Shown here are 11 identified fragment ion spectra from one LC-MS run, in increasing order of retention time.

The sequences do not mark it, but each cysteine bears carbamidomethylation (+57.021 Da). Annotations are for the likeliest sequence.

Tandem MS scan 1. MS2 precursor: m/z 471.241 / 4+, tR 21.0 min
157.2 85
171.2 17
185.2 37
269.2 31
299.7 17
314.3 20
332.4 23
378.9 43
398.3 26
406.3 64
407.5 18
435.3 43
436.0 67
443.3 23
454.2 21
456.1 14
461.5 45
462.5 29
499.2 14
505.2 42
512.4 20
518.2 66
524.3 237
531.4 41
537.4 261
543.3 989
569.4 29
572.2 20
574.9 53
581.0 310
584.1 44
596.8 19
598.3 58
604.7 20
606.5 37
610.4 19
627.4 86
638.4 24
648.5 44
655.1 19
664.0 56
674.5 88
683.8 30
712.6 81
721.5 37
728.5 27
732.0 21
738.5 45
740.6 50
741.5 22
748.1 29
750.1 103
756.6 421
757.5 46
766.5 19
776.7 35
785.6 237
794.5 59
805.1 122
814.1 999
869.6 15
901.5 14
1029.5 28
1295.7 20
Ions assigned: 157.2: b(4)++; 332.4: y(3); 524.3: y(14)+++; 537.4: y(15)-NH3+++ or y(15)-H2O+++; 543.3: y(15)+++; 581.0: y(16)+++; 598.3: y(5); 606.5: y(10)++; 664.0: y(11)++; 728.5: y(12)++; 756.6: y(13)++; 785.6: y(14)++; 805.1: y(15)-H2O++; 814.1: y(15)++
Proposed peptides:
1. AALGGGEDRIESQHEKGK, probability 0.99

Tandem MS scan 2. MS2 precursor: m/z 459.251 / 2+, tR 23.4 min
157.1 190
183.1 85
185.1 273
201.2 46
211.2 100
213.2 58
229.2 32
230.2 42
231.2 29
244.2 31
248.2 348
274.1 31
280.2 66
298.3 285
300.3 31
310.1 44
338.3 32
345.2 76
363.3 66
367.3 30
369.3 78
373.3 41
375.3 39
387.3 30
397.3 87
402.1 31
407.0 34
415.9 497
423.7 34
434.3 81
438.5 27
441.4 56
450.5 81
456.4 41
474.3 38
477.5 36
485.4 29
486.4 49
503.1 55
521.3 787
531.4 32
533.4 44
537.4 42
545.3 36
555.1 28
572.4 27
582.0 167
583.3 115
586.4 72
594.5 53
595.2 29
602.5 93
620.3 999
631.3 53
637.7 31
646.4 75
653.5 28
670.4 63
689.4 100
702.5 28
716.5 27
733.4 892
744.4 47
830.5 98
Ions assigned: 157.1: a(2); 185.1: b(2); 230.2: y(2)-H2O; 248.2: y(2); 280.2: b(3)-H2O; 298.3: b(3); 345.2: y(3)-H2O; 363.3: y(3); 369.3: a(4); 397.3: b(4); 415.9: y(8)++; 434.3: y(4); 450.5: p-H2O++; 521.3: y(5); 620.3: y(6); 670.4: b(7); 716.5: y(7)-NH3; 733.4: y(7); 830.5: y(8)
Proposed peptides:
1. SPLVSADTK, probability 0.99

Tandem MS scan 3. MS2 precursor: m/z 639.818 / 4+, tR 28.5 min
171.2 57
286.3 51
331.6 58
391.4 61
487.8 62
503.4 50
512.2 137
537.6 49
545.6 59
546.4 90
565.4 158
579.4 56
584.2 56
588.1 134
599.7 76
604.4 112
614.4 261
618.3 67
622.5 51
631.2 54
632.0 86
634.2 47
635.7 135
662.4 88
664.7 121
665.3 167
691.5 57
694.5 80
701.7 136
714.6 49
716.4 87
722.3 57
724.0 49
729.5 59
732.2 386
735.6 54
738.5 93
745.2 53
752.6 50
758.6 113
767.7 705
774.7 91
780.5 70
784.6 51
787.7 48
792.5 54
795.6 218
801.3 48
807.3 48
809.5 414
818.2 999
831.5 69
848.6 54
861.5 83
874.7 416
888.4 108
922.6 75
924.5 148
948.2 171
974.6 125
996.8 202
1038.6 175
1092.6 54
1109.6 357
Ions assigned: 512.2: y(14)+++ or b(9)++; 565.4: b(5); 614.4: b(17)+++; 635.7: p-H2O++++; 662.4: b(6); 716.4: y(6); 732.2: y(13)++; 767.7: y(14)++; 809.5: b(7); 818.2: y(15)++; 831.5: y(7); 874.7: y(16)++; 888.4: y(8); 922.6: b(8); 948.2: y(17)++; 996.8: y(18)++
Proposed peptides:
1. SGKYEPFITAPRPSHGDFTYSAK, probability 0.90

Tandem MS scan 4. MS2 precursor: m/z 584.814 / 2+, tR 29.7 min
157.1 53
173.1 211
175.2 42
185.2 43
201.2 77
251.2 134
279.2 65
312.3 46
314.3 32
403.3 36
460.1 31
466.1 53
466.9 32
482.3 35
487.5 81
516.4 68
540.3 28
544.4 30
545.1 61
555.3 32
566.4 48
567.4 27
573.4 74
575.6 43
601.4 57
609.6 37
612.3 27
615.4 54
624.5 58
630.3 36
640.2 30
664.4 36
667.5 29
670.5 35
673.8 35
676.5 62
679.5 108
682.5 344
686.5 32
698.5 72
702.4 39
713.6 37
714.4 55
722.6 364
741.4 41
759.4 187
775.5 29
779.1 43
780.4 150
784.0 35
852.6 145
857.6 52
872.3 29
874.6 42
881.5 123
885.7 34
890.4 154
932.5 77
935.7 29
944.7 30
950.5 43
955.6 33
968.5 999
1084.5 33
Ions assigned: 157.1: y(1)-H2O; 173.1: a(2); 175.2: y(1); 201.2: b(2); 403.3: y(3); 516.4: y(4); 679.5: y(5); 780.4: y(6); 881.5: y(7); 950.5: y(8)-H2O; 968.5: y(8)
Proposed peptides:
1. TVSTTYLIDR, probability 0.99

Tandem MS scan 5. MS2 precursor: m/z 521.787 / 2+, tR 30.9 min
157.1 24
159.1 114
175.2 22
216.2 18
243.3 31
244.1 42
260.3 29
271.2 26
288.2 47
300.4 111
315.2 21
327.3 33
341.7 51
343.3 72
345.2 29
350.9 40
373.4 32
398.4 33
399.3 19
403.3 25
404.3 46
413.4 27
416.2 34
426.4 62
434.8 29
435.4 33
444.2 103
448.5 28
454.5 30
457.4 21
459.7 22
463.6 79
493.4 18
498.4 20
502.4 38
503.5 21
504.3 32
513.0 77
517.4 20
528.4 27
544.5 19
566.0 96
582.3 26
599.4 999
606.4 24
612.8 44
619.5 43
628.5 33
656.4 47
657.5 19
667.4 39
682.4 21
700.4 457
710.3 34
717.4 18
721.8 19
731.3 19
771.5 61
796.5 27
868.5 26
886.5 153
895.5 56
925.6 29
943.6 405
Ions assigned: 159.1: immonium W; 175.2: y(1); 300.4: y(5)++; 315.2: a(3); 343.3: b(3); 373.4: y(3); 416.2: a(4); 444.2: b(4); 502.4: y(4); 582.3: y(5)-NH3; 599.4: y(5); 682.4: y(6)-H2O; 700.4: y(6); 886.5: y(7); 925.6: y(8)-H2O; 943.6: y(8)
Proposed peptides:
1. VGWTPEVVR, probability 0.99

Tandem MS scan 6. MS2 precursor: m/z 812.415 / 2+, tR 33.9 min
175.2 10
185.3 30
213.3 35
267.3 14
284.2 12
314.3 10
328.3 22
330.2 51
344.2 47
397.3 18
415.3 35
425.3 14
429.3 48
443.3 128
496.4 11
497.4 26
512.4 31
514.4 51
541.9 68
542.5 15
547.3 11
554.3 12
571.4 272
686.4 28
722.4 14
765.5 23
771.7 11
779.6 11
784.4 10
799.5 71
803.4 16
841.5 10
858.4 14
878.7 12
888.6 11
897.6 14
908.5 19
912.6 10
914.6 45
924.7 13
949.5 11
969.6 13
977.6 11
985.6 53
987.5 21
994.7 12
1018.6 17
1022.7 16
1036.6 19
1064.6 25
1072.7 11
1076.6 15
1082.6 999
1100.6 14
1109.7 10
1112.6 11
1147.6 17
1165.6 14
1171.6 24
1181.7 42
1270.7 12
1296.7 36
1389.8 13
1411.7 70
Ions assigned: 175.2: y(1); 185.3: a(2); 213.3: b(2); 328.3: b(3); 415.3: a(4); 443.3: b(4); 514.4: a(5); 541.9: y(10)++; 571.4: y(5); 686.4: y(6); 799.5: y(7); 914.6: y(8); 985.6: y(9); 1064.6: y(10)-H2O; 1082.6: y(10); 1181.7: y(11); 1296.7: y(12); 1411.7: y(13)
Proposed peptides:
1. VLDDVPADLDPVAER, probability 0.99

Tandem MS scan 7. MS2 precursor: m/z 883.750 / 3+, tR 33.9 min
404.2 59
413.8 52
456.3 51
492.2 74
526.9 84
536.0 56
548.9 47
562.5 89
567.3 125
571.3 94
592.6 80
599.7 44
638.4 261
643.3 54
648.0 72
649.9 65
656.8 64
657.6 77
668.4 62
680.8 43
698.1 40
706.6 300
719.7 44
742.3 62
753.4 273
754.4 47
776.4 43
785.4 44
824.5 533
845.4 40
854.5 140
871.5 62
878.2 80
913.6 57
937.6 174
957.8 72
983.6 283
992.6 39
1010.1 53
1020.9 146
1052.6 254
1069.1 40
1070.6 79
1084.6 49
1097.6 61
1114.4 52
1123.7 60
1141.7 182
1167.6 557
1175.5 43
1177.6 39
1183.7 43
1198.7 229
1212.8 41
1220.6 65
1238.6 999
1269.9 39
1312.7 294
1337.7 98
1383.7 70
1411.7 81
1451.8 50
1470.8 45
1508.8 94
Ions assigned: 404.2: y(4); 456.3: b(4); 526.9: y(10)++ or b(10)-H2O++; 536.0: b(10)++; 562.5: b(11)-H2O++; 567.3: y(5); 571.3: b(11)++; 638.4: y(6); 656.8: b(13)++; 668.4: b(6); 706.6: b(14)++; 753.4: y(7); 754.4: y(7) M+1; 824.5: y(8); 854.5: b(8); 913.6: b(18)++; 937.6: y(9); 983.6: b(9); 1052.6: y(10); 1070.6: b(10); 1097.6: y(22)++; 1141.7: b(11); 1167.6: y(11); 1175.5: y(23)++; 1198.7: b(12); 1220.6: y(12)-H2O; 1238.6: y(12); 1312.7: b(13); 1337.7: y(13); 1411.7: b(14); 1451.8: y(14); 1508.8: y(15)
Proposed peptides:
1. IDARPDSVESAGNVADDLADAYTGAR, probability 0.99

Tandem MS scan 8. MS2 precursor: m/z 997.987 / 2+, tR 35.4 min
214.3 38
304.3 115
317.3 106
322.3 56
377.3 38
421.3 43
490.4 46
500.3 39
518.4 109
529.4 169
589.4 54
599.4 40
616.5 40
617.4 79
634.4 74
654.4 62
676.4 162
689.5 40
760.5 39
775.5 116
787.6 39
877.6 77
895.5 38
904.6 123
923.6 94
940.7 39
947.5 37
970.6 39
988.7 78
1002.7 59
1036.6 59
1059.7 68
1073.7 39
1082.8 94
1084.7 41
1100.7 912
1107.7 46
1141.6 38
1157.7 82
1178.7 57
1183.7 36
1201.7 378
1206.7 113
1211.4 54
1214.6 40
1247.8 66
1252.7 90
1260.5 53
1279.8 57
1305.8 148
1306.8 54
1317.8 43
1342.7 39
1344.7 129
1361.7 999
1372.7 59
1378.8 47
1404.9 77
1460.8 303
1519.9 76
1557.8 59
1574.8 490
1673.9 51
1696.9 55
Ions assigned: 304.3: b(3)-H2O; 317.3: y(3); 322.3: b(3); 421.3: b(4); 518.4: b(5)-NH3; 529.4: y(5); 616.5: b(6)-H2O; 617.4: b(6)-NH3; 634.4: b(6); 676.4: y(6); 775.5: y(7); 877.6: b(8)-H2O; 895.5: b(8); 904.6: y(8); 1073.7: b(10)-H2O; 1082.8: y(10)-H2O; 1100.7: y(10); 1183.7: y(11)-H2O; 1201.7: y(11); 1344.7: y(12)-NH3; 1361.7: y(12); 1460.8: y(13); 1557.8: y(14)-NH3; 1574.8: y(14); 1673.9: y(15)
Proposed peptides:
1. GTYVNVCTPVEVFPDAAR, probability 0.99

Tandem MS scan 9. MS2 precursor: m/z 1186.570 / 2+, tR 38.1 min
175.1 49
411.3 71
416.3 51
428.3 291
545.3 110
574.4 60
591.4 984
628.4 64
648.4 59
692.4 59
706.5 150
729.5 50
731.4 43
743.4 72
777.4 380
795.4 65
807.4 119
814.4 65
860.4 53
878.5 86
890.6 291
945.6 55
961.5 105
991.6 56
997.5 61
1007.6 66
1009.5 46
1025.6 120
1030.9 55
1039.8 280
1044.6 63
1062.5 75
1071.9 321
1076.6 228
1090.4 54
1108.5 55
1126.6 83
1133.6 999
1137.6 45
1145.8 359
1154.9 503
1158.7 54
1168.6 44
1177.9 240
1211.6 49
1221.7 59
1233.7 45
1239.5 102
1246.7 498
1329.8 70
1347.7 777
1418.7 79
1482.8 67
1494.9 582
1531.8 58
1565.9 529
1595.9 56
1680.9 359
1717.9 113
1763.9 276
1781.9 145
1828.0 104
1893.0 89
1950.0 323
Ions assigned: 175.1: y(1); 411.3: y(4)-NH3; 416.3: b(4); 428.3: y(4); 545.3: b(5); 574.4: y(5)-NH3; 591.4: y(5); 692.4: b(6); 706.5: y(6); 777.4: y(7); 807.4: b(7); 860.4: b(8)-H2O; 878.5: b(8); 890.6: y(8); 997.5: a(9); 1025.6: b(9); 1071.9: y(19)++; 1076.6: y(9); 1108.5: b(10)-H2O; 1126.6: b(10); 1133.6: y(10); 1177.9: p-H2O++; 1211.6: a(11); 1221.7: b(11)-H2O; 1239.5: b(11); 1246.7: y(11); 1329.8: y(12)-H2O; 1347.7: y(12); 1482.8: b(13); 1494.9: y(13); 1565.9: y(14); 1595.9: b(14); 1680.9: y(15); 1763.9: b(16)-H2O; 1781.9: b(16); 1828.0: y(16)
Proposed peptides:
1. TEKGEM[+15.9949]DAFTLGWIADYPGVR, probability 0.99

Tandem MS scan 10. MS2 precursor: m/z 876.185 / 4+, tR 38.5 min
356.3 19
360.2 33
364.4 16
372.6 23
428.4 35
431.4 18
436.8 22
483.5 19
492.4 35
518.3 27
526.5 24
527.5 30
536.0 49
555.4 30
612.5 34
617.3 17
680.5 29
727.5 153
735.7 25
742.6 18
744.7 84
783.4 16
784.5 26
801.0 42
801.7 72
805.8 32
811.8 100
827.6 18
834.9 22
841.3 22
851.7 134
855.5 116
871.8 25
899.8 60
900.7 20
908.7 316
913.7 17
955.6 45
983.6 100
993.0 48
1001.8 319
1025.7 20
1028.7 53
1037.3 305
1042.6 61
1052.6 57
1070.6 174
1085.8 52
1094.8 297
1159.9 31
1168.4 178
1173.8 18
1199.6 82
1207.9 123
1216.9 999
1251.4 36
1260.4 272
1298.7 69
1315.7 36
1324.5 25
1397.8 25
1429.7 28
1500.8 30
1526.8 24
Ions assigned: 428.4: b(8)++; 536.0: b(10)++; 555.4: b(5); 612.5: b(6); 680.5: y(11)++; 727.5: b(7); 744.7: y(12)++; 784.5: y(6)-NH3; 811.8: y(20)+++; 851.7: y(14)++; 855.5: b(8); 908.7: y(15)++; 955.6: a(9); 983.6: b(9); 1001.8: y(16)++; 1037.3: y(17)++; 1042.6: a(10); 1052.6: b(10)-H2O; 1070.6: b(10); 1094.8: y(18)++; 1168.4: y(19)++; 1207.9: y(20)-H2O++; 1216.9: y(20)++; 1260.4: y(21)++; 1324.5: y(22)++; 1429.7: b(13); 1500.8: b(14)
Proposed peptides:
1. GLRDLGDQQSPFDAWNTLQQTESLPLRMER, probability 0.99

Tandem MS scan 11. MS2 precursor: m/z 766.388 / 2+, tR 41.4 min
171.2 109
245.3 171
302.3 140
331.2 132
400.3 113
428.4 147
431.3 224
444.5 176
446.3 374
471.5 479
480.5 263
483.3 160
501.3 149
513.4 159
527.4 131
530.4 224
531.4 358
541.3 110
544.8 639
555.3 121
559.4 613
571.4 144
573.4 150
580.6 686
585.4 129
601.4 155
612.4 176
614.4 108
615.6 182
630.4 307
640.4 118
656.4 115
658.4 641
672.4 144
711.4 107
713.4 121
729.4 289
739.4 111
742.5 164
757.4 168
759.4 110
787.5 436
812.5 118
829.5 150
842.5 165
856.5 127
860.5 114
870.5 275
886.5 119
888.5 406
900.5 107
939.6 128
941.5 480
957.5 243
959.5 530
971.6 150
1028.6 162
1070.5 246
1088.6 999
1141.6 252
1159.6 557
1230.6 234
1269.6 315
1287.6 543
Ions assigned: 245.3: y(2); 302.3: y(3); 331.2: b(3); 444.5: y(5); 446.3: b(4); 531.4: a(5); 541.3: b(5)-H2O; 555.3: y(6)-H2O; 559.4: b(5); 573.4: y(6); 630.4: a(6); 640.4: b(6)-H2O; 658.4: b(6); 757.4: p-H2O++; 759.4: a(7); 787.5: b(7); 856.5: y(9)-H2O; 860.5: a(8); 870.5: b(8)-H2O; 888.5: b(8); 941.5: b(9)-H2O; 959.5: b(9); 1070.5: b(10)-H2O; 1088.6: b(10); 1141.6: b(11)-H2O; 1159.6: b(11); 1230.6: b(12); 1269.6: b(13)-H2O; 1287.6: b(13)
Proposed peptides:
1. MAQDIVETAEAAGIL, probability 0.99

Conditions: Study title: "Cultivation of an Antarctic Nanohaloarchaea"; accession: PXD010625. The sample: run type: fraction series; organism: Candidatus Nanohaloarchaeum antarcticus with Halorubrum lacusprofundi (enrichment co-culture); material: cells (whole cell protein extract); extract: SDS-PAGE gel slice, in-gel trypsin digest; fraction: gel slice 52-95 kDa. Proteins were digested with trypsin. The mass spectrometer was Orbitrap Fusion Lumos. Expect fragment mass errors of up to 0.5 m/z.